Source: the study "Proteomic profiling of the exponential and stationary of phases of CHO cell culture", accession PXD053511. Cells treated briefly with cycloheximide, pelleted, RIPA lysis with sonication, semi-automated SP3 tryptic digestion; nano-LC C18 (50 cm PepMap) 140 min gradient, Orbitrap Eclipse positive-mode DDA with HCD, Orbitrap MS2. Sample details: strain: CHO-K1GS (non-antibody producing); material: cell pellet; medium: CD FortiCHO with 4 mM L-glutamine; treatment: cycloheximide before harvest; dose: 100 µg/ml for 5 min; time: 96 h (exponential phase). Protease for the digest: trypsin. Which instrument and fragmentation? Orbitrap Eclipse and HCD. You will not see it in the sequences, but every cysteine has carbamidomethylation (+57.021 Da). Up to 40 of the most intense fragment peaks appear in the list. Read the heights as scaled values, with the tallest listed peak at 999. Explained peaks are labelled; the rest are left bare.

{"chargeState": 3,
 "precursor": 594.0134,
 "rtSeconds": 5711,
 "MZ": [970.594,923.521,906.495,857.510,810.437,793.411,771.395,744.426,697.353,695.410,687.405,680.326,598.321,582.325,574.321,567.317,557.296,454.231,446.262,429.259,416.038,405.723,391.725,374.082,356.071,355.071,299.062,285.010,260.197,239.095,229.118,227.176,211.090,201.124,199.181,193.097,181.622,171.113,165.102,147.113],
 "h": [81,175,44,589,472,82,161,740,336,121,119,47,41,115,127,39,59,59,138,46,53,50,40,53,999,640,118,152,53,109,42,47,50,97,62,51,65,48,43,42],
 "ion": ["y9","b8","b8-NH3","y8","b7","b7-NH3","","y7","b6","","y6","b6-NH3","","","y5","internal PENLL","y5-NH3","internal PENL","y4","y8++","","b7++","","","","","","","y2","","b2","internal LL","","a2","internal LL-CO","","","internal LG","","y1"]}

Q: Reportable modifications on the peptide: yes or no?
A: No, nothing to report.

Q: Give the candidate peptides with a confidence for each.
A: DIKPENLLLGLQGELK
Confidence: 99%

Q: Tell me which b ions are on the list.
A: b2, b6, b7 and b8.

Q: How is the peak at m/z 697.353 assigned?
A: m/z: 697.353 | Ion: b6 | Description: the first 6 residues (DIKPEN), charge 1+

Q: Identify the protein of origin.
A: non-specific serine/threonine protein kinase (Aurkb, A0A3L7GPC7), residues 199 to 214.

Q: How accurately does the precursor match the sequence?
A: Calculated m/z 594.0120 implies an error of +2.3 ppm.